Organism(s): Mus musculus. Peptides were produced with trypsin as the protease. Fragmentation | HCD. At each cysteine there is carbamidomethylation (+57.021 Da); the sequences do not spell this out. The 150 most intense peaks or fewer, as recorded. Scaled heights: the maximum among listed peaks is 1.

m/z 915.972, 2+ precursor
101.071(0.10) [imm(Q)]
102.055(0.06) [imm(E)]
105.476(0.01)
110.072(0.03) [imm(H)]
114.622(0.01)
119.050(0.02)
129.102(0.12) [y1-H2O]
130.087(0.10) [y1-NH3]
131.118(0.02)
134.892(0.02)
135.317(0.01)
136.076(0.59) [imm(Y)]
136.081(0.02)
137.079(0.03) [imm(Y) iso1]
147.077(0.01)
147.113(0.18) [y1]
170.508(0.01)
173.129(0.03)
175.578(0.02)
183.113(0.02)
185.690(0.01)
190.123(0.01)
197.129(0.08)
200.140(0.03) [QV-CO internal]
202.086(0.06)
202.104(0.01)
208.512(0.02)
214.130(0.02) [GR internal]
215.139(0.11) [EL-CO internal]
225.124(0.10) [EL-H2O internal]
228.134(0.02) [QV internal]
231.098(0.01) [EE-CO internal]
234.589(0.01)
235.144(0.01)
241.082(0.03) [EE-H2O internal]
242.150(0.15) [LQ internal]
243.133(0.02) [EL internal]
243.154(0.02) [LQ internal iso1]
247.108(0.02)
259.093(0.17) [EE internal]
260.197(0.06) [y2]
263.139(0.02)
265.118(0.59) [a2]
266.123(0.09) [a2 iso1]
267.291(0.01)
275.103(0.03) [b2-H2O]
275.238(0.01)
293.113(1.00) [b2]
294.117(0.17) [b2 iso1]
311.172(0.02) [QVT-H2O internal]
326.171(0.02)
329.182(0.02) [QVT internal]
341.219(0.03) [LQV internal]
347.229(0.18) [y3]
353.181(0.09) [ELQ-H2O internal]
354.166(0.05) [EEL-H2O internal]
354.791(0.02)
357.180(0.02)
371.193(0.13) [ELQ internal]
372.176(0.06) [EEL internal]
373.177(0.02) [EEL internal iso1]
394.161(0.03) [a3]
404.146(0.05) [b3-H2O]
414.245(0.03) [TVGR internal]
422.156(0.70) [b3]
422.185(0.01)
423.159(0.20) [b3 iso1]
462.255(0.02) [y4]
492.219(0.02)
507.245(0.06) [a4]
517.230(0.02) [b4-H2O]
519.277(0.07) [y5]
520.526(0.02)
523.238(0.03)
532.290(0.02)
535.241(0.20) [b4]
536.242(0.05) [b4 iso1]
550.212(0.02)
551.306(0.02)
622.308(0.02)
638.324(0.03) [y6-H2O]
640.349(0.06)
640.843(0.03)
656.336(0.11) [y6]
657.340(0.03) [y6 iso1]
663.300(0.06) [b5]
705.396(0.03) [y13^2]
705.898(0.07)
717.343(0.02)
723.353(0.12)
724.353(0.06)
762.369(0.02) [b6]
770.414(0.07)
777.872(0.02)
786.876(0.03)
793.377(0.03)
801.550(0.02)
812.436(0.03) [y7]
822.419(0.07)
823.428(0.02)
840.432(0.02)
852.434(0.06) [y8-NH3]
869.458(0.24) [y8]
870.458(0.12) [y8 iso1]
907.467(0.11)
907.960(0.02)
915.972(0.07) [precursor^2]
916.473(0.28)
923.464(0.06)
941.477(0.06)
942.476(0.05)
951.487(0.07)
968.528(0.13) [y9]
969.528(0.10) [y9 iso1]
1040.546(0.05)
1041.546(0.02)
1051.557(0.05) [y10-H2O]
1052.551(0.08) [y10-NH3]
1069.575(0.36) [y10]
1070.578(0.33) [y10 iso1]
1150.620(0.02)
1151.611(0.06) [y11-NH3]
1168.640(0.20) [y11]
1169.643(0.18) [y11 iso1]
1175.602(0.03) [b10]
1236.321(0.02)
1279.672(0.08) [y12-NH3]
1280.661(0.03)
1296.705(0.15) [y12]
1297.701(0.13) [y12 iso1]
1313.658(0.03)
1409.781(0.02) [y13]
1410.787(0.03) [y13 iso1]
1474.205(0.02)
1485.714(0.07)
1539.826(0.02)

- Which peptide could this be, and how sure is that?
  YEELQVTVGRHGDSLK [secure]